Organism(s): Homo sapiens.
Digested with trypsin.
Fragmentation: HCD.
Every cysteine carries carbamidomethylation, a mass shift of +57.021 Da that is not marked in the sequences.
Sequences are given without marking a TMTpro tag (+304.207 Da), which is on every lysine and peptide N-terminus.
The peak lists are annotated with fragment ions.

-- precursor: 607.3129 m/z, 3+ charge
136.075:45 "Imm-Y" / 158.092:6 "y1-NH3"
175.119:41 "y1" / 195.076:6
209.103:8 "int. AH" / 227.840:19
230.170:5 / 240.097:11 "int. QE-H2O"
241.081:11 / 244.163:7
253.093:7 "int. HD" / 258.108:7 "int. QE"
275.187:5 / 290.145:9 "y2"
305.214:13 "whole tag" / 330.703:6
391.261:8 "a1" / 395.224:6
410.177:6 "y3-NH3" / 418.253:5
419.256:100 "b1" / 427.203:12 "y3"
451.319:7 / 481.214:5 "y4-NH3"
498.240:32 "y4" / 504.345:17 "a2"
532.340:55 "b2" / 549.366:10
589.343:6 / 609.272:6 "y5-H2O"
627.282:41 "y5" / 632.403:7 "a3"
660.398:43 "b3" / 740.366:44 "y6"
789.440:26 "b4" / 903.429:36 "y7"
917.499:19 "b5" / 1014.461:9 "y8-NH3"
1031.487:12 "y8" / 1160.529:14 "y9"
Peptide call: NLQEQYLEAHDR
Match probability: 0.99
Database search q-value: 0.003
From protein: Nuclear autoantigenic sperm protein (NASP, P49321)
Protein positions: 570-581
Peptide ends: one end was not made by the enzyme
Order not fixed by the main ion series: none